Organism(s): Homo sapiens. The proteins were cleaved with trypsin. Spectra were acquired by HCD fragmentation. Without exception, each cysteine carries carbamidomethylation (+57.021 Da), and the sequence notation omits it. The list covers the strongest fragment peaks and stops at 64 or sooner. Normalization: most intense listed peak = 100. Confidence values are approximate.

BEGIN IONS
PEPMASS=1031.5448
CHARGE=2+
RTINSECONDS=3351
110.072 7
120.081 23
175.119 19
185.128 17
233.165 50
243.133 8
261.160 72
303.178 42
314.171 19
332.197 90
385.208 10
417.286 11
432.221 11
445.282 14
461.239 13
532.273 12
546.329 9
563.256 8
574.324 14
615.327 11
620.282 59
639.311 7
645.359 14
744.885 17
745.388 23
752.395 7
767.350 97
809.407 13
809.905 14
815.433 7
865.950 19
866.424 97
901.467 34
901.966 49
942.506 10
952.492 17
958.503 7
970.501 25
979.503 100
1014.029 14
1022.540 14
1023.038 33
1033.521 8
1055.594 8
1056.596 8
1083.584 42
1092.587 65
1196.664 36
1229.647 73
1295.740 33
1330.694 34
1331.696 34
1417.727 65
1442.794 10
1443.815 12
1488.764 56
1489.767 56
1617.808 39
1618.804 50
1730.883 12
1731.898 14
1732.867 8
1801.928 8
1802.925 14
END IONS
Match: FLALEASTHLLVFGMEQR
Certainty: confident, 99%
Modifications: none | Chemical formula: C94H148N24O26S | Monoisotopic mass: 2061.0717 Da | Error: +1.6 ppm | Share of listed intensity explained: 95% | Bond coverage: 16 of 17 | Protein: Left-right determination factor 1 (LEFTY1, O75610) | Position in protein: 89-106 | Taxon: Homo sapiens | Measured neutral mass: 2061.075 Da
Annotation: 979.503 is y8, 866.424 is y7, 767.350 is y6, 332.197 is b3, 1229.647 is y10, 261.160 is b2, 1417.727 is y12, 1092.587 is y9, 620.282 is y5, 1489.767 is y13 M+1, 1488.764 is y13, 1618.804 is y14 M+1, 233.165 is a2, 901.966 is y16²⁺ M+1, 1083.584 is b10, 303.178 is y2, 1617.808 is y14, 1196.664 is b11, 1331.696 is y11 M+1, 1330.694 is y11, 901.467 is y16²⁺, 1023.038 is p-NH3²⁺, 1295.740 is b12, 970.501 is b9, 120.081 is imm F, 745.388 is y13²⁺ M+1, 865.950 is y15²⁺, 175.119 is y1, 314.171 is int(ALE), 185.128 is int(LA), 952.492 is b9-H2O, 744.885 is y13²⁺, 574.324 is b5, 809.905 is y14²⁺ M+1, 1022.540 is p-H2O²⁺, 645.359 is b6, 1731.898 is y15 M+1, 1802.925 is y16 M+1, 445.282 is b4, 809.407 is y14²⁺, 1730.883 is y15, 615.327 is y10²⁺, 432.221 is y3, 417.286 is a4, 385.208 is int(ALEA), 942.506 is a9, 1442.794 is b13, 546.329 is a5, 1056.596 is a10 M+1, 563.256 is y4, 1055.594 is a10, 243.133 is int(LE), 1801.928 is y16, 110.072 is imm H, 815.433 is b8-H2O